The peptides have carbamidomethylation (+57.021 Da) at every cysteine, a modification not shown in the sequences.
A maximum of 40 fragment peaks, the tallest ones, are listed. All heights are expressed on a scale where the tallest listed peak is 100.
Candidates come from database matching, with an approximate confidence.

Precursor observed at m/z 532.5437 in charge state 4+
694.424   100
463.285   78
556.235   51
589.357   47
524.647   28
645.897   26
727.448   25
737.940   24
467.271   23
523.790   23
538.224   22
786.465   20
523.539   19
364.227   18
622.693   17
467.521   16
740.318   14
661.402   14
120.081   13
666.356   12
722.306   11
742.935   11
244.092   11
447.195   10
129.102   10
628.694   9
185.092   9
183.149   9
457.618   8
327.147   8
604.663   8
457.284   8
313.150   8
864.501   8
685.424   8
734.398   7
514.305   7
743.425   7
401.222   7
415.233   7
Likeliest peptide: QDPGSAPSPLSLLHPGVAAKGK
P(correct): 90%
Formula: C94H155N27O29 | Backbone bonds with an ion: 8 of 21 | Precursor neutral mass: 2126.146 Da | Residues whose order the peaks leave open: Q1-D2, P3-A6, S11-L13, P15-K22
Fragment ions: 129.102 [y1-H2O], 185.092 [int PS], 244.092 [b2], 313.150 [a3], 364.227 [y8 2+], 463.285 [y14 3+], 524.647 [y16 3+], 538.224 [b6-H2O], 556.235 [b6], 589.357 [y12 2+], 628.694 [y20 3+], 645.897 [y13 2+], 661.402 [int PLSLLH], 685.424 [y14-H2O 2+], 694.424 [y14 2+], 722.306 [b8-H2O], 727.448 [y8], 737.940 [y15 2+], 740.318 [b8], 786.465 [y16 2+], 864.501 [y9]

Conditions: Sample details: run type: standard. Acquired with HCD fragmentation. Origin: chemical peptide synthesis.